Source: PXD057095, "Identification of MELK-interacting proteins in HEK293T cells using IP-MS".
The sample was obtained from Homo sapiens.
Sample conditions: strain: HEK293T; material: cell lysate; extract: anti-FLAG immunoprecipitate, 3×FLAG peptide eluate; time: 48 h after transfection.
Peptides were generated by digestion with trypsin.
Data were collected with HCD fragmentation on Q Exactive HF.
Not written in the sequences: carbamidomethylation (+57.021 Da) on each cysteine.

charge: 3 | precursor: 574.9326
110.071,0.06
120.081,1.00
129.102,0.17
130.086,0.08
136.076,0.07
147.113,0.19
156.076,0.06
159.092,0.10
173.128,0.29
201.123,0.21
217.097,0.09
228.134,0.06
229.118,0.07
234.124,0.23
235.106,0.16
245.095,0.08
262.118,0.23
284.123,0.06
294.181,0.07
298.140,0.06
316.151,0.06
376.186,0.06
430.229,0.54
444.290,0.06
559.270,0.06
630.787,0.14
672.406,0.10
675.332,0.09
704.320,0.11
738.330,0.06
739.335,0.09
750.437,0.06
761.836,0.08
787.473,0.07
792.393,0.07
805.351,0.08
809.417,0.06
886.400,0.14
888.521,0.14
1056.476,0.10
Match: LSDFGFSCHLEPGEK, 0.99
PTMs: only the fixed ones
Precursor error: +2.3 ppm
Share of listed intensity explained: 67%
Bonds covered: 9 of 14
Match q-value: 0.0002
Protein match: Phosphorylase b kinase gamma catalytic chain, liver/testis isoform (PHKG2, P15735)
Protein positions: 169-183
Organism: Homo sapiens
Neutral mass: 1721.776 Da
Stretches of unproven order: G5-F6, S7-C8, H9-L10, P12-E14
Fragment assignments: 147.113 y1, 430.229 y4, 559.270 y5, 809.417 y7, 1056.476 y9, 630.787 y11++, 704.320 y12++, 761.836 y13++, 805.351 y14++, 201.123 b2, 316.151 b3, 129.102 y1-H2O, 130.086 y1-NH3, 792.393 y7-NH3, 298.140 b3-H2O, 173.128 a2, 217.097 internal FS-H2O, 235.106 internal FS, 284.123 internal EPG, 110.071 immonium H, 120.081 immonium F